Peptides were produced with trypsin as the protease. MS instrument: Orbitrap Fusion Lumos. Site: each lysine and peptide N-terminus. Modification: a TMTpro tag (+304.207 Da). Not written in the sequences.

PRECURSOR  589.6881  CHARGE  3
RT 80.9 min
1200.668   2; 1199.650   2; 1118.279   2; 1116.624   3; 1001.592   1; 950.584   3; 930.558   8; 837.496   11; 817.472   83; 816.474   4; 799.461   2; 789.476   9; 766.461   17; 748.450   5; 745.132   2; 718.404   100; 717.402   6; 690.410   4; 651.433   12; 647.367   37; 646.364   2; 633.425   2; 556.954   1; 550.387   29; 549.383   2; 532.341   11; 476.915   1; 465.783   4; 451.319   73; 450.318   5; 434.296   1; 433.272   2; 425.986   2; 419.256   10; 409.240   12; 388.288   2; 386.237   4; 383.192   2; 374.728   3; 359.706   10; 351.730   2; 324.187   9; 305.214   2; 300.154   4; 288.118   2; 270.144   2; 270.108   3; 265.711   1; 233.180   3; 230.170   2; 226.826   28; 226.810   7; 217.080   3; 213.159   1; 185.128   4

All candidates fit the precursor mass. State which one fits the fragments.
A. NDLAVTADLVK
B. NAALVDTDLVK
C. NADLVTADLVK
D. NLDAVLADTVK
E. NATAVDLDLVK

The peptide is NLDAVLADTVK (D). Totals of matched b and y ions: 7 for A, 3 for B, 6 for C, 14 for D and 3 for E.

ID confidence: high
Identified fragments:
451.319	y1
550.387	y2
651.433	y3
766.461	y4
837.496	y5
950.584	y6
419.256	b1
532.341	b2
647.367	b3
718.404	b4
817.472	b5
930.558	b6
1001.592	b7
1116.624	b8
434.296	y1-NH3
633.425	y3-H2O
748.450	y4-H2O
374.728	y4-H2O^2
799.461	b5-H2O
1199.650	b9-H2O
690.410	a4
789.476	a5
185.128	LA internal
213.159	VL internal
217.080	DT internal
270.108	ADT-H2O internal
288.118	ADT internal
300.154	LDA internal
305.214	tag ion